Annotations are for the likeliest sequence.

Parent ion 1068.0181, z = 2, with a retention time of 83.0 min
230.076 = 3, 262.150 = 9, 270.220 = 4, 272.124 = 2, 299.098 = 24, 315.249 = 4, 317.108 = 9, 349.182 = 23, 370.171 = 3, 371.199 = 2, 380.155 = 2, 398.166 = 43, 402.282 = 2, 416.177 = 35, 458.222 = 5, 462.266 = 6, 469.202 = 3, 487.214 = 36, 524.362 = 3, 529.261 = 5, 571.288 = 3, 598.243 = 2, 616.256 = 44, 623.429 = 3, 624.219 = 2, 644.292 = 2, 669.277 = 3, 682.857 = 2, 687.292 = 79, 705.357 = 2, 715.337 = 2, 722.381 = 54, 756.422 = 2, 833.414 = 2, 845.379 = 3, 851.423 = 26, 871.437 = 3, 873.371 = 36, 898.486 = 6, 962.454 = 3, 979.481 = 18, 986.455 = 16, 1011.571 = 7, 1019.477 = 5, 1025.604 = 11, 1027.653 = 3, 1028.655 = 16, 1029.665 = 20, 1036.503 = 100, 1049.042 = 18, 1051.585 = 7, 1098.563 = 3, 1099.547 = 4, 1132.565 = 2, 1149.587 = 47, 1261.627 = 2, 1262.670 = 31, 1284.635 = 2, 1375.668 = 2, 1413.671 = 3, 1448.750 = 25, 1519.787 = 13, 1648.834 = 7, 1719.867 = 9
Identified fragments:
y2 +SR 262.150
y3 +S 349.182
y4 +L 462.266
y6 +PY 722.381
y7 +E 851.423
y8 +Q 979.481
y9 +G 1036.503
y10 +L 1149.587
y11 +L 1262.670
y12 +W 1448.750
y13 +A 1519.787
y14 +E 1648.834
y15 +A 1719.867
b2 +[Carbamyl]-DA 230.076
b3 +S 317.108
b4 +V 416.177
b5 +A 487.214
b6 +E 616.256
b7 +A 687.292
b8 +W 873.371
b9 +L 986.455
b10 +L 1099.547
b13 +GQE 1413.671
y6-NH3 705.357
y7-H2O 833.414
y8-NH3 962.454
y9-NH3 1019.477
y10-NH3 1132.565
b3-H2O 299.098
b4-H2O 398.166
b5-H2O 469.202
b6-H2O 598.243
b7-H2O 669.277
a8 845.379
int AEA 272.124
Peptide: [Carbamyl]-DASVAEAWLLGQEPYLSSR
How sure: confident
Not ruled out: none close
Elemental formula: C94H143N25O32
Calculated monoisotopic mass: 2134.0331 Da
Precursor error: -5.4 ppm
Backbone bonds with an ion: 15 of 18
Organism: Homo sapiens
Measured neutral mass: 2134.022 Da
Order not shown by the fragments: D1-A2, P14-Y15, S18-R19

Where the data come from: The biological source of the sample is Homo sapiens. Recorded for this sample: strain: BT-474; material: cultured breast cancer cells; extract: full proteome, hydrophilic strong anion exchange fractionation; fraction: 20. The digestion used trypsin. Fragmentation by HCD.